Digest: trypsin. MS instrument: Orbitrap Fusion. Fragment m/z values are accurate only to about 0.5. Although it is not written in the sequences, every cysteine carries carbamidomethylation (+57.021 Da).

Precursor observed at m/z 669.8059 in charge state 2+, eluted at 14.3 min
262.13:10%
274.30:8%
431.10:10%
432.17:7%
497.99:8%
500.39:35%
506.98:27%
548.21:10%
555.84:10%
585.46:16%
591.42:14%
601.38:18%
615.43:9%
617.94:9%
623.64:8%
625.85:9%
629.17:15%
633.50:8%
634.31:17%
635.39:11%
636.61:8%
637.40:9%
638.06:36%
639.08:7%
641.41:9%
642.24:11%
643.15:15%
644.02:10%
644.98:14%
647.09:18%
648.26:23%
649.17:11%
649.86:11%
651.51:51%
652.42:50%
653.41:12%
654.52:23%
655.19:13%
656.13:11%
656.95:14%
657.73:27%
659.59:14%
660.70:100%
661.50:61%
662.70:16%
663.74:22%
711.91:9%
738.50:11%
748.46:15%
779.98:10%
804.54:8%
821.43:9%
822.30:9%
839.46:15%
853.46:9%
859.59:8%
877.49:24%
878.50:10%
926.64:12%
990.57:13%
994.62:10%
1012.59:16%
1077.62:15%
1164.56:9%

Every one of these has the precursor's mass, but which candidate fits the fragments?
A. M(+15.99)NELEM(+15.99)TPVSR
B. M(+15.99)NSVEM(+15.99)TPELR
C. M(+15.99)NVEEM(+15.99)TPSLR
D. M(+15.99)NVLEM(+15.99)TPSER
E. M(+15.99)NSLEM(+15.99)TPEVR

Select E (M(+15.99)NSLEM(+15.99)TPEVR).

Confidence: confident
Assignments:
ion	m/z
b2	262.13
y2	274.30
y4	500.39
b5	591.42
y5	601.38
parent-H2O^2	660.70
b6	738.50
y6	748.46
b7-H2O	821.43
b7	839.46
y7	877.49
y7 M+1	878.50
y8	990.57
y9	1077.62
b10	1164.56